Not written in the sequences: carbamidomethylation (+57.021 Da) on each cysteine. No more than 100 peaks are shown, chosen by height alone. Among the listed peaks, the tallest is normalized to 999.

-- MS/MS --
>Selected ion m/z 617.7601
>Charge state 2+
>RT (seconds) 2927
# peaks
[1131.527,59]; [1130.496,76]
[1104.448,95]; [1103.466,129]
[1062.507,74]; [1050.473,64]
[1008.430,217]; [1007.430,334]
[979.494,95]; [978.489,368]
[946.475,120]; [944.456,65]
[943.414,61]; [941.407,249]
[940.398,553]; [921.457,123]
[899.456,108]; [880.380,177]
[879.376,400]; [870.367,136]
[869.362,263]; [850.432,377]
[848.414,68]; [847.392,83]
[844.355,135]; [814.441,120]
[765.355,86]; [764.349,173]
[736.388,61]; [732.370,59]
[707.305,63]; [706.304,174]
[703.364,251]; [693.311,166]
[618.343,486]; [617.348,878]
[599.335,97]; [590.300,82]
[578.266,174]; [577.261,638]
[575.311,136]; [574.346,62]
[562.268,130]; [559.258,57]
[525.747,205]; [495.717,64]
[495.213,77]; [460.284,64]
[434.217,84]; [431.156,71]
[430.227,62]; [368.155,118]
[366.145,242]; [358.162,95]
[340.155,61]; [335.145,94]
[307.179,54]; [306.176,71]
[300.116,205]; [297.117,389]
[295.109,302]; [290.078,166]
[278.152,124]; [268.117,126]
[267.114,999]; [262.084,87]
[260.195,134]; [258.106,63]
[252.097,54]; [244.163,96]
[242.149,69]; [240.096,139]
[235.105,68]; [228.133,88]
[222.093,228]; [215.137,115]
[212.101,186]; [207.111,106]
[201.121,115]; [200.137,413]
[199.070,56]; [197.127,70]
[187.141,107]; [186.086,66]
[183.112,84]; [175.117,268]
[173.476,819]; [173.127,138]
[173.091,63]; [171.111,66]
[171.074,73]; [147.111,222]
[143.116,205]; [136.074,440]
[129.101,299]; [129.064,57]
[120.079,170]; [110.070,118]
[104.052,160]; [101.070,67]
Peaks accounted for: [(147.111, "y1 +K"), (278.152, "y2 +M"), (577.261, "y5 +PSD"), (706.304, "y6 +E"), (869.362, "y7 +Y"), (940.398, "y8 +A"), (1103.466, "y9 +Y"), (295.109, "b2 +MY"), (366.145, "b3 +A"), (129.101, "y1-H2O"), (559.258, "y5-H2O"), (267.114, "a2"), (300.116, "internal PSD"), (431.156, "internal PSDM"), (104.052, "M immonium"), (136.074, "Y immonium"), (268.117, "a2 13C"), (578.266, "y5 13C"), (707.305, "y6 13C"), (870.367, "y7 13C"), (941.407, "y8 13C")]
Leading candidate: MYAYEPSDMK (confidence 0.99)
Calculated monoisotopic mass: 1233.5046 Da | Precursor mass error: +0.9 ppm | Protein: Serine threonine-phosphatase 1 regulatory subunit 10-like protein (ROHU_025156, A0A498MTQ7) | Protein's organism: Labeo rohita | Neutral mass: 1233.506 Da | Residues whose order the peaks leave open: P6-D8
Likely also present: NLQDAMQVCR, 2+, precursor 617.79. Ions: y1 175.117, b2 228.133, y2 335.145, y3 434.217, y4 562.268, y5 693.311, y6 764.349, y7 879.376, y8 1007.430

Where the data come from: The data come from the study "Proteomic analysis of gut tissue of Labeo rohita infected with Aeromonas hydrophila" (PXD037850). Sample species: Labeo rohita. The sample: material: intestine tissue; treatment: vehicle (PBS injection); time: 48 hours post infection. Proteolytic enzyme: trypsin. The measurements used Orbitrap Fusion as the mass spectrometer and HCD for fragmentation.